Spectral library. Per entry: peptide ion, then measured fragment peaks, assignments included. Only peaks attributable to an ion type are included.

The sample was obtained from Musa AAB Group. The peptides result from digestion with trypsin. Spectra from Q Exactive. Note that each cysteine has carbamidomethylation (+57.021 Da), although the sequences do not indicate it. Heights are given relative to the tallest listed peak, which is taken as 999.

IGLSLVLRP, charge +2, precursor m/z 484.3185
70.066 33 "imm(P)"
72.081 51 "imm(V)"
86.097 999 "imm(L/I)"
143.118 33 "a2+"
171.113 135 "b2+"
201.123 54 "LS internal"
272.170 33 "y2+"
385.254 32 "y3+"
597.409 42 "y5+"
684.437 199 "y6+"
854.536 160 "y8+"
Confidence: very strong